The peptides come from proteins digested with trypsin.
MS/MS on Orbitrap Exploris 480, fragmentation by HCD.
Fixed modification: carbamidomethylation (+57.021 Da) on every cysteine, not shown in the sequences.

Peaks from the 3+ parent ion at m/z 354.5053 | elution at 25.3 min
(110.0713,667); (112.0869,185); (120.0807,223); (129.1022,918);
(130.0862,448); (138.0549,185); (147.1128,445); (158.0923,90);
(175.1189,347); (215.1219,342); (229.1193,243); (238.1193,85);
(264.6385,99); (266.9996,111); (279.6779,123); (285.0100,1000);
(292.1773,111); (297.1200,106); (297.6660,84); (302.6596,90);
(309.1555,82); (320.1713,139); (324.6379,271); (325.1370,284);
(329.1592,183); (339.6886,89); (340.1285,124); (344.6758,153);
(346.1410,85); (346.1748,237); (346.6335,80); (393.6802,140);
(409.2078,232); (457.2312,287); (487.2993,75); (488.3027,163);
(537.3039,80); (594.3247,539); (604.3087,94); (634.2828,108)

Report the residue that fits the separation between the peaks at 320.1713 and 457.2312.
The gap equals 137.0599 and corresponds to histidine (H), which has a residue mass of 137.0589.

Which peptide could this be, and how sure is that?
* RYHAEEEK - near certain

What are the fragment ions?
110.0713 [imm(H)]; 112.0869 [imm(R-NH3)]; 129.1022 [y1-H2O]; 130.0862 [y1-NH3]; 147.1128 [y1]; 229.1193 [b3++]; 264.6385 [b4++]; 292.1773 [a2]; 320.1713 [b2]; 329.1592 [b5++]; 393.6802 [b6++]; 457.2312 [b3]

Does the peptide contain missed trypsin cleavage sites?
1: after R1.

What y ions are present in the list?
y1.